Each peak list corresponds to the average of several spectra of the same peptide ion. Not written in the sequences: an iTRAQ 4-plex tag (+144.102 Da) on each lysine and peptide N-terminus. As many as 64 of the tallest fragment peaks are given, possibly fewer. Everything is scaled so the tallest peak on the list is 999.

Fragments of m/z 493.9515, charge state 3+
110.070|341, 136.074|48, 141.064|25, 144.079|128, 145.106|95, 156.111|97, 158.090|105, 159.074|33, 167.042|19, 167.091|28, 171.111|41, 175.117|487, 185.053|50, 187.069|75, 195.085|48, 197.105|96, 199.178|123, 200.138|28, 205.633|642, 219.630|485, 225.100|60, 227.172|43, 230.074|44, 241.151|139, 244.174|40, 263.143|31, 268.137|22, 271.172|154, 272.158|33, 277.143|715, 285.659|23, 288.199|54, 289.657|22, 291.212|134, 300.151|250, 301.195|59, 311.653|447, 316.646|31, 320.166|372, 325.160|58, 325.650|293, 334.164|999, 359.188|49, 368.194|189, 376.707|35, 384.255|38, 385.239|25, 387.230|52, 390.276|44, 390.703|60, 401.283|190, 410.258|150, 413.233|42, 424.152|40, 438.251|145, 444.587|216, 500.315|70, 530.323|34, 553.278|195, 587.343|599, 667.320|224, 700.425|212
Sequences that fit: {"VGHDNLIGEIIR": 0.99}
Theoretical neutral mass: 1478.8327 Da; Intensity explained: 68%; Bond coverage: 11 of 11; Protein match: V-type proton ATPase catalytic subunit A (VHA-A, O23654); Residues: 48-59; Species: Arabidopsis thaliana
Identified fragments: 110.070 is Imm-H, 145.106 is tag ion, 158.090 is y1-NH3, 159.074 is internal-GE-CO, 167.091 is internal-GH-CO, 171.111 is internal-IG, 175.117 is y1, 187.069 is internal-GE, 195.085 is internal-GH, 199.178 is internal-LI-CO, 219.630 is b3++, 227.172 is internal-LI, 230.074 is internal-DN, 244.174 is b1, 268.137 is b4-H2O++, 271.172 is y2-NH3, 277.143 is b4++, 285.659 is y5-NH3++, 288.199 is y2, 300.151 is internal-IGE, 301.195 is b2, 325.160 is b5-H2O++, 325.650 is b5-NH3++, 334.164 is b5++, 384.255 is y3-NH3, 390.703 is b6++, 401.283 is y3, 410.258 is a3, 413.233 is internal-LIGE, 424.152 is internal-GHDN, 438.251 is b3, 530.323 is y4, 553.278 is b4, 587.343 is y5, 667.320 is b5, 700.425 is y6

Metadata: The sample analysed here came from Arabidopsis thaliana. Note that fragmentation was by HCD.